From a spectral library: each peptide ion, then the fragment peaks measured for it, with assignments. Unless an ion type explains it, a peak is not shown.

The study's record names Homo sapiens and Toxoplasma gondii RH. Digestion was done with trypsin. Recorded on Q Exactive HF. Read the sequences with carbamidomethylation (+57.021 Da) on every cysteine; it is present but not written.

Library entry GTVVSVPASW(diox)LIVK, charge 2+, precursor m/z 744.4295
201.124	1	int. TV
240.135	6	b(3)-18
258.146	2	b(3)
268.166	1	int. VPA
419.192	2	int. SW(diox)L
426.235	6	b(5)-18
444.245	2	b(5)
472.350	1	y(4)
473.278	3	y(8)^2
474.200	8	int. PASW(diox)
532.281	2	int. SW(diox)LI
587.283	23	int. PASW(diox)L
690.423	1	y(5)
700.367	24	int. PASW(diox)LI
777.449	6	y(6)
848.485	3	y(7)
927.530	2	y(8)-18
945.541	100	y(8)
1044.613	13	y(9)
1131.648	22	y(10)
1230.709	9	y(11)
ID confidence: 90%

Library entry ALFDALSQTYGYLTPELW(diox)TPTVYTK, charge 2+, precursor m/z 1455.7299
334.138	3	int. FDA
340.188	2	int. PEL
376.188	2	int. LFD
411.225	6	y(3)
447.225	4	b(4)
490.268	3	a(5)
500.251	2	b(5)-18
510.293	2	y(4)
518.264	10	b(5)
558.258	6	int. PELW(diox)
603.348	2	a(6)
631.345	8	b(6)
659.307	8	int. PELW(diox)T
690.379	3	y(6)-18
700.371	2	b(7)-18
708.394	39	y(6)
718.371	4	b(7)
809.438	12	y(7)
846.433	2	b(8)
929.465	9	b(9)-18
947.478	4	b(9)
1010.485	9	y(8)-17
1027.510	13	y(8)
1093.538	3	b(10)-17
1140.589	12	y(9)
1167.579	3	b(11)
1348.684	9	y(11)-18
1366.692	100	y(11)
1467.740	39	y(12)
1580.816	28	y(13)
1800.895	24	y(15)
ID confidence: 90%

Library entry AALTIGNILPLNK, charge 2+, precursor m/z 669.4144
129.103	10	y(1)-18
130.087	3	y(1)-17
147.113	5	y(1)
256.167	8	b(3)
261.156	11	y(2)
285.158	5	int. IGN
325.188	10	int. PLN
339.204	13	b(4)-18
357.213	6	b(4)
374.243	5	y(3)
454.269	9	y(4)-17
471.294	100	y(4)
584.377	18	y(5)
868.524	50	y(8)
981.612	21	y(9)
ID confidence: 99%